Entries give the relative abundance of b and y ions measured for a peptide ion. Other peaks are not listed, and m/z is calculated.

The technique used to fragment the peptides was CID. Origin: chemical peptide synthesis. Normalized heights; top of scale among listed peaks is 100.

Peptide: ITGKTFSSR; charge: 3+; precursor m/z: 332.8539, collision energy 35
* mz 215.139 intens 7 b2
* mz 262.151 intens 1 y2
* mz 272.160 intens 1 b3
* mz 299.153 intens 2 y5^2+
* mz 349.183 intens 5 y3
* mz 363.201 intens 1 y6^2+
* mz 391.711 intens 59 y7^2+
* mz 442.235 intens 100 y8^2+
* mz 597.299 intens 3 y5

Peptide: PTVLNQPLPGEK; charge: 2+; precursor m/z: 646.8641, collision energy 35
* mz 199.108 intens 3 b2
* mz 276.155 intens 2 y2
* mz 298.176 intens 15 b3
* mz 333.177 intens 4 y3
* mz 411.260 intens 13 b4
* mz 430.230 intens 100 y4
* mz 441.738 intens 2 y8^2+
* mz 498.280 intens 2 y9^2+
* mz 525.303 intens 16 b5
* mz 543.314 intens 4 y5
* mz 547.814 intens 3 y10^2+
* mz 598.338 intens 3 y11^2+
* mz 640.366 intens 80 y6
* mz 653.362 intens 8 b6
* mz 750.414 intens 8 b7
* mz 768.425 intens 21 y7
* mz 863.499 intens 42 b8
* mz 882.468 intens 66 y8
* mz 960.551 intens 3 b9
* mz 995.552 intens 40 y9
* mz 1017.573 intens 2 b10
* mz 1094.620 intens 26 y10
* mz 1146.615 intens 8 b11
* mz 1195.668 intens 3 y11

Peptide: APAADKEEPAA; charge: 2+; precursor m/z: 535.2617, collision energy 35
* mz 169.097 intens 9 b2
* mz 240.134 intens 10 b3
* mz 258.145 intens 24 y3
* mz 311.171 intens 6 b4
* mz 387.187 intens 2 y4
* mz 406.693 intens 3 b8^2+
* mz 426.198 intens 8 b5
* mz 451.217 intens 4 y9^2+
* mz 455.219 intens 25 b9^2+
* mz 490.738 intens 100 b10^2+
* mz 499.743 intens 54 y10^2+
* mz 516.230 intens 10 y5
* mz 554.293 intens 2 b6
* mz 644.325 intens 9 y6
* mz 683.336 intens 4 b7
* mz 759.352 intens 21 y7
* mz 812.378 intens 54 b8
* mz 830.389 intens 22 y8
* mz 901.426 intens 27 y9
* mz 980.468 intens 1 b10

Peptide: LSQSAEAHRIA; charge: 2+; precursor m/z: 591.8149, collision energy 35
* mz 201.123 intens 3 b2
* mz 203.139 intens 2 y2
* mz 329.182 intens 2 b3
* mz 359.240 intens 26 y3
* mz 384.212 intens 1 y7^2+
* mz 416.214 intens 5 b4
* mz 427.728 intens 3 y8^2+
* mz 487.251 intens 4 b5
* mz 490.749 intens 100 b9^2+
* mz 491.757 intens 23 y9^2+
* mz 496.299 intens 34 y4
* mz 535.273 intens 49 y10^2+
* mz 547.291 intens 79 b10^2+
* mz 567.336 intens 30 y5
* mz 616.294 intens 2 b6
* mz 687.331 intens 3 b7
* mz 696.379 intens 37 y6
* mz 767.416 intens 26 y7
* mz 824.390 intens 16 b8
* mz 854.448 intens 36 y8
* mz 980.491 intens 7 b9
* mz 982.506 intens 4 y9

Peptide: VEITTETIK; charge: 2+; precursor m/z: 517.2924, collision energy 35
* mz 229.118 intens 42 b2
* mz 342.202 intens 8 b3
* mz 361.245 intens 2 y3
* mz 403.237 intens 5 y7^2+
* mz 443.250 intens 4 b4
* mz 467.758 intens 1 y8^2+
* mz 490.287 intens 4 y4
* mz 591.335 intens 11 y5
* mz 692.383 intens 39 y6
* mz 805.467 intens 100 y7
* mz 934.509 intens 5 y8

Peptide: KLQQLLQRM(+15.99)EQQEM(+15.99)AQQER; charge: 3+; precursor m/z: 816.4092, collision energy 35
* mz 560.279 intens 12 y4
* mz 631.316 intens 25 y5
* mz 642.858 intens 38 b10^2+
* mz 706.888 intens 25 b11^2+
* mz 724.472 intens 25 b6
* mz 770.917 intens 38 b12^2+
* mz 778.351 intens 25 y6
* mz 798.349 intens 100 y12^2+
* mz 835.438 intens 25 b13^2+
* mz 862.378 intens 25 y13^2+
* mz 907.394 intens 25 y7
* mz 908.956 intens 12 b14^2+
* mz 918.920 intens 38 y14^2+
* mz 944.474 intens 12 b15^2+
* mz 975.462 intens 38 y15^2+
* mz 1008.631 intens 25 b8
* mz 1035.452 intens 25 y8
* mz 1039.491 intens 50 y16^2+
* mz 1072.533 intens 25 b17^2+
* mz 1103.521 intens 63 y17^2+
* mz 1137.054 intens 38 b18^2+
* mz 1160.063 intens 75 y18^2+

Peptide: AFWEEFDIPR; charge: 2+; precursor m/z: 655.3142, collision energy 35
* mz 219.113 intens 6 b2
* mz 272.172 intens 60 y2
* mz 385.256 intens 19 y3
* mz 405.192 intens 8 b3
* mz 453.222 intens 2 y7^2+
* mz 500.283 intens 18 y4
* mz 534.235 intens 12 b4
* mz 546.261 intens 100 y8^2+
* mz 619.796 intens 10 y9^2+
* mz 647.351 intens 22 y5
* mz 663.277 intens 5 b5
* mz 776.394 intens 32 y6
* mz 810.346 intens 13 b6
* mz 905.436 intens 28 y7
* mz 925.373 intens 21 b7
* mz 1038.457 intens 71 b8
* mz 1091.516 intens 20 y8
* mz 1135.510 intens 1 b9

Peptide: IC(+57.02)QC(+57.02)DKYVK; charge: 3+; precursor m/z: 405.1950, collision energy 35
* mz 147.113 intens 3 y1
* mz 246.181 intens 3 y2
* mz 269.173 intens 2 y4^2+
* mz 274.122 intens 9 b2
* mz 409.245 intens 1 y3
* mz 470.731 intens 39 y7^2+
* mz 484.702 intens 2 b7^2+
* mz 534.236 intens 4 b8^2+
* mz 537.340 intens 3 y4
* mz 550.747 intens 100 y8^2+
* mz 677.238 intens 1 b5
* mz 812.397 intens 2 y6
* mz 968.396 intens 1 b7